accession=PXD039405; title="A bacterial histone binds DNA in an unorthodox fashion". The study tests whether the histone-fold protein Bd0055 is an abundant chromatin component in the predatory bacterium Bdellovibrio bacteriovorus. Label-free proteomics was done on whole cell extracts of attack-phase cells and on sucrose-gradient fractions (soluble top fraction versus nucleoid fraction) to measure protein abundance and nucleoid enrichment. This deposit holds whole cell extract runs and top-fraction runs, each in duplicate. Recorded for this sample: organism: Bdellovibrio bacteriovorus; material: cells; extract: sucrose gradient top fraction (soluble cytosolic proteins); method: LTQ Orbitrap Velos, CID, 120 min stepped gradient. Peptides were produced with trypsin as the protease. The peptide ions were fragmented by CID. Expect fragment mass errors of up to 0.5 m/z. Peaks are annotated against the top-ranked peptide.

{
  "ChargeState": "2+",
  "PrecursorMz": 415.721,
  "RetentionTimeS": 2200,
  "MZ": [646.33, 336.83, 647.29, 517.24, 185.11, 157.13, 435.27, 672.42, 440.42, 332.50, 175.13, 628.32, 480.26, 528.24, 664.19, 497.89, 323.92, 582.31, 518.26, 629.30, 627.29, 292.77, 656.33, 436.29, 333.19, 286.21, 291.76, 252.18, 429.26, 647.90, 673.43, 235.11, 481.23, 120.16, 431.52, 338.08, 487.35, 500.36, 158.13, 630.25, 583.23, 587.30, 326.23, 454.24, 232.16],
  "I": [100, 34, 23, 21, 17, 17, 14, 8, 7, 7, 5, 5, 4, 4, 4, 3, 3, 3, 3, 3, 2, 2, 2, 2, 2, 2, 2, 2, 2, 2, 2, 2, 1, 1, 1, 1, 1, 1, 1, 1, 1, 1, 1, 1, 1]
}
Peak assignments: 646.33 y5; 647.29 y5 M+1; 517.24 y4; 185.11 b2; 157.13 a2 or y1-H2O; 175.13 y1; 528.24 b5; 518.26 y4 M+1; 656.33 b6
Candidate: AIEDVQR
How sure: very strong, 98%
Modified residues: none | Molecular formula: C34H59N11O13 | Theoretical neutral mass: 829.4294 Da | Intensity explained: 59% | Cleavages seen: 4 of 6 | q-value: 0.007 | Measured neutral mass: 829.427 Da | Residues the ladder does not order: A1-I2, D4-V5